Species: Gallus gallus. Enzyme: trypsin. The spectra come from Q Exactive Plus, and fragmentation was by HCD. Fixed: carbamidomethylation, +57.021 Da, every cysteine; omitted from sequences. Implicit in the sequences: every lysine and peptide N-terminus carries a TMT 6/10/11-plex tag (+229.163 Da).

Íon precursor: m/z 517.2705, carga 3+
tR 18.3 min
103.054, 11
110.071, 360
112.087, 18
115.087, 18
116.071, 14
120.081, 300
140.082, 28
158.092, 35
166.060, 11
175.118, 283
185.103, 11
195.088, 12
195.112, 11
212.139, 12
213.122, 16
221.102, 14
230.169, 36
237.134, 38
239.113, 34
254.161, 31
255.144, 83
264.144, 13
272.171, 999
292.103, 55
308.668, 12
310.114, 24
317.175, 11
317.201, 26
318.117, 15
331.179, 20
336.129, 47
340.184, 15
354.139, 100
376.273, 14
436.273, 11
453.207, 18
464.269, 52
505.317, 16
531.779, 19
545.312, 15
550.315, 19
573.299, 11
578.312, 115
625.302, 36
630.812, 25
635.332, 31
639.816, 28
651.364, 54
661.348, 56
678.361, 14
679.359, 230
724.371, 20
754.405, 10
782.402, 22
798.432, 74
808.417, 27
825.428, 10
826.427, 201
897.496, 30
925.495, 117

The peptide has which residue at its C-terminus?
R = arginine.

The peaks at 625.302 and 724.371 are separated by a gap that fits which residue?
The observed gap, 99.069, agrees with the residue mass of valine (V), 99.068.

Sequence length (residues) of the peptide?
Number of residues: 11.

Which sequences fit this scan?
SFNTFVHTDPR
Confidence in the match: 99%

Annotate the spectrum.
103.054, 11 ?
110.071, 360 imm H
112.087, 18 imm R-NH3
115.087, 18 ?
116.071, 14 ?
120.081, 300 imm F
140.082, 28 ?
158.092, 35 y1-NH3
166.060, 11 ?
175.118, 283 y1
185.103, 11 ?
195.088, 12 ?
195.112, 11 ?
212.139, 12 ?
213.122, 16 ?
221.102, 14 internal-HT-H2O
230.169, 36 tag ion
237.134, 38 internal-VH
239.113, 34 internal-HT
254.161, 31 y2-H2O
255.144, 83 y2-NH3
264.144, 13 ?
272.171, 999 y2
292.103, 55 ?
308.668, 12 ?
310.114, 24 ?
317.175, 11 ?
317.201, 26 b1
318.117, 15 ?
331.179, 20 ?
336.129, 47 internal-HTD-H2O
340.184, 15 ?
354.139, 100 internal-HTD
376.273, 14 ?
436.273, 11 a2
453.207, 18 internal-VHTD
464.269, 52 b2
505.317, 16 ?
531.779, 19 b7^2
545.312, 15 ?
550.315, 19 a3
573.299, 11 b8-H2O^2
578.312, 115 b3
625.302, 36 y5
630.812, 25 b9-H2O^2
635.332, 31 ?
639.816, 28 b9^2
651.364, 54 a4
661.348, 56 b4-H2O
678.361, 14 ?
679.359, 230 b4
724.371, 20 y6
754.405, 10 ?
782.402, 22 ?
798.432, 74 a5
808.417, 27 b5-H2O
825.428, 10 ?
826.427, 201 b5
897.496, 30 a6
925.495, 117 b6